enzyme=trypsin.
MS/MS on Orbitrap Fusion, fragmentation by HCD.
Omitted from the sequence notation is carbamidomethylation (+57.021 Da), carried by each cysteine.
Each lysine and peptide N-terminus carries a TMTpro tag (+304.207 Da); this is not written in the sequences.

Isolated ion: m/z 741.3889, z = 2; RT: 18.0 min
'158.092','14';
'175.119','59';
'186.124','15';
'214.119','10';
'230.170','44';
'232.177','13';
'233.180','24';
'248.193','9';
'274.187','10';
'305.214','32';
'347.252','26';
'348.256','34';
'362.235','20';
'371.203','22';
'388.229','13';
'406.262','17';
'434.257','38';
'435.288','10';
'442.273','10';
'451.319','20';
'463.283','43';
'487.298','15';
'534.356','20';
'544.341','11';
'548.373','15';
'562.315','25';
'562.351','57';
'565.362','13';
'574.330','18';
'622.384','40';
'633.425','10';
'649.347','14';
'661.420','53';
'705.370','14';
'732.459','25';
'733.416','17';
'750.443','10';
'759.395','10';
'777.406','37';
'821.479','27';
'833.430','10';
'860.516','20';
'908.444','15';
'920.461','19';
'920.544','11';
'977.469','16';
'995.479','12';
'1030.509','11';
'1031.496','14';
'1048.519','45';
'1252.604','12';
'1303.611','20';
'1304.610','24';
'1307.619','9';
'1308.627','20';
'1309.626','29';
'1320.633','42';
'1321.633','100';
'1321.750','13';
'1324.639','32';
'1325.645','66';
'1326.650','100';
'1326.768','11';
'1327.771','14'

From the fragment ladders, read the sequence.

Charge 2+ and m/z 741.3889 put the neutral mass of the precursor at 1480.763 Da.

y ions in order from the C-terminus, measured from water plus a proton (19.018):
y1 175.119: +156.101 = R
y2 274.187: +99.068 = V
y3 388.229: +114.042 = N
y4 487.298: +99.069 = V
y5 574.330: +87.032 = S
y6 705.370: +131.040 = M
y7 833.430: +128.060 = Q
y8 920.461: +87.031 = S
y9 1048.519: +128.058 = Q
From the final y ion to the full peptide (MH+): 433.25 = E with the terminal +304.21

We read the b series from the N-terminus, starting from a proton (1.007):
b1 434.257: +433.250 = E with the terminal +304.21
b2 562.315: +128.058 = Q
b3 649.347: +87.032 = S
b4 777.406: +128.059 = Q
b5 908.444: +131.038 = M
b6 995.479: +87.035 = S

The match is EQSQMSVNVR (calculated mass 1480.763 Da).

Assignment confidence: near certain, 99%
Annotated peaks: [(158.092, "y1-NH3"), (175.119, "y1"), (274.187, "y2"), (305.214, "intact tag"), (371.203, "y3-NH3"), (388.229, "y3"), (406.262, "a1"), (434.257, "b1"), (487.298, "y4"), (562.315, "b2"), (574.330, "y5"), (649.347, "b3"), (705.370, "y6"), (759.395, "b4-H2O"), (777.406, "b4"), (833.430, "y7"), (908.444, "b5"), (920.461, "y8"), (977.469, "b6-H2O"), (995.479, "b6"), (1030.509, "y9-H2O"), (1031.496, "y9-NH3"), (1048.519, "y9")]